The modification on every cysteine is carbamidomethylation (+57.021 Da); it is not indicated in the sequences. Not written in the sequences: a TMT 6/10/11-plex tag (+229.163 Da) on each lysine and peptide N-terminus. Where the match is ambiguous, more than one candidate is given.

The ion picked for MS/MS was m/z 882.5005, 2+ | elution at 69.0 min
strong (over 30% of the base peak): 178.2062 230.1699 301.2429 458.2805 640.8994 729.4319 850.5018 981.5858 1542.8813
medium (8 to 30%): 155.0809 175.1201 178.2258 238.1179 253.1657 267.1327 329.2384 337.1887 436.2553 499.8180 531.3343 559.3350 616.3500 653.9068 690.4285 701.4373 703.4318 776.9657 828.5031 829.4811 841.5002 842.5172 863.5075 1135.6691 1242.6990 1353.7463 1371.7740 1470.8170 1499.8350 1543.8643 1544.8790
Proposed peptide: VETGILRPGM[Oxidation]VVTF, good; VETGILRP[Oxidation]GMVVTF, speculative
Modifications: oxidation on M10 | Elemental formula: C77[13C]4H135N18[15N]O22S | Explained intensity: 48% | Bonds covered: 7 of 13 | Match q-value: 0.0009 | Species: Mus musculus | Precursor neutral mass: 1762.986 Da | Specificity: one end was not made by the enzyme | Residues whose order the peaks leave open: T3-G4, P8-V12, T13-F14
Fragment annotation for the first candidate: 230.1699 whole tag; 267.1327 y2; 301.2429 a1; 329.2384 b1; 458.2805 b2; 499.8180 b7(2+); 531.3343 a3; 616.3500 b4; 701.4373 a5; 729.4319 b5; 842.5172 b6; 850.5018 prec-CH4SO(2+); 981.5858 b7-NH3; 1135.6691 b9-NH3

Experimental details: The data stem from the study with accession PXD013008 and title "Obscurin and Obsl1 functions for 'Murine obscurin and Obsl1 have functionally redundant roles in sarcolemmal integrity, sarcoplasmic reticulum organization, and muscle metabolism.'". Source species: Mus musculus. Sample conditions: run type: fraction series; material: tibialis anterior muscle. The peptides result from digestion with trypsin. The measurements used LTQ Orbitrap Elite as the mass spectrometer and HCD for fragmentation.